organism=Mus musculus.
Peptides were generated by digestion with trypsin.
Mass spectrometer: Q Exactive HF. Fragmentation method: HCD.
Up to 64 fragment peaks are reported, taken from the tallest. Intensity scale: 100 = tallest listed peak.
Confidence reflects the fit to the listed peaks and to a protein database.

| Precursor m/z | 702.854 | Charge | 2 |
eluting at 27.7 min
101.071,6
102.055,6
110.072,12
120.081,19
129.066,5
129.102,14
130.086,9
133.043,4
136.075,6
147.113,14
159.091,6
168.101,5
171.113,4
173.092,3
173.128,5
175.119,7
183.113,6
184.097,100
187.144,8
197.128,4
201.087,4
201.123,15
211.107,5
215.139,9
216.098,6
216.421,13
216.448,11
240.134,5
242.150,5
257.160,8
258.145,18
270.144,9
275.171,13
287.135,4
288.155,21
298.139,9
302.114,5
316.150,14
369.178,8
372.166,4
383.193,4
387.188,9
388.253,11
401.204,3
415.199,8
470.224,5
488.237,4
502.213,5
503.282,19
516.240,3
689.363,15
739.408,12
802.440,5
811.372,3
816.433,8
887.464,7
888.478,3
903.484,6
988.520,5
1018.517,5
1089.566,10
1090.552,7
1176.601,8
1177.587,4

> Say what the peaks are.
147.113 → y1
275.171 → y2
388.253 → y3
503.282 → y4
689.363 → y5
802.440 → y6
903.484 → y7
1018.517 → y8
1089.566 → y9
1176.601 → y10
316.150 → b2
387.188 → b3
502.213 → b4
129.102 → y1-18
130.086 → y1-17
257.160 → y2-18
258.145 → y2-17
298.139 → b2-18
369.178 → b3-18
201.123 → a1
288.155 → a2
401.204 → int(ADTL)
415.199 → int(LWD)
101.071 → Imm-Q
159.091 → Imm-W

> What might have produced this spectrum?
K[+100.0160]SADTLWDIQK
Conf.: 99%

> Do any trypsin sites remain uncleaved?
The peptide contains none.